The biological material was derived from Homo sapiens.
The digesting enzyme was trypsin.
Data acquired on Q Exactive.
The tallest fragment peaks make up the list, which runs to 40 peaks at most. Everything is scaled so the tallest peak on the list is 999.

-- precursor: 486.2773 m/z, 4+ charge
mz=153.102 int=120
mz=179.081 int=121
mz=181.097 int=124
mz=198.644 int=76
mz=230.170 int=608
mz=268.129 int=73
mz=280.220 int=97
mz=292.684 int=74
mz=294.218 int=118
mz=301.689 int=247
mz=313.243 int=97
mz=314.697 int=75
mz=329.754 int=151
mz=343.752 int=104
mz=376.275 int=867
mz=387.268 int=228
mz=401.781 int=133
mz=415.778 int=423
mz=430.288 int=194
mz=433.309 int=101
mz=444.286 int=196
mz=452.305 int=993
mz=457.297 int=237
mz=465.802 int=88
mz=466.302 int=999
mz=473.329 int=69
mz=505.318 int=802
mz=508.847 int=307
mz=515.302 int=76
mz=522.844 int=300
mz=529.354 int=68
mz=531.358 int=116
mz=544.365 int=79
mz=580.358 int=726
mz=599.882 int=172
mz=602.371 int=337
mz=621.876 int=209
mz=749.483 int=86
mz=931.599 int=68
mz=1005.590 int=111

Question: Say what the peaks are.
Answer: 376.275 = y1 +K[TMT6plex], 505.318 = y2 +E, 602.371 = y3 +P, 301.689 = y3++, 294.218 = b1++ +[TMT6plex]-K[TMT6plex], 343.752 = b2++ +V, 387.268 = b3++ +S, 415.778 = b4++ +G, 931.599 = b5 +T, 466.302 = b5++, 522.844 = b6++ +L, 580.358 = b7++ +D, 292.684 = y3-H2O++, 457.297 = b5-H2O++, 621.876 = b8-H3PO4++, 230.170 = cleaved tag

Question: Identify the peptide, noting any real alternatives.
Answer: [TMT6plex]-K[TMT6plex]VSGTLDT[Phospho]PEK[TMT6plex]
Estimated probability: 99%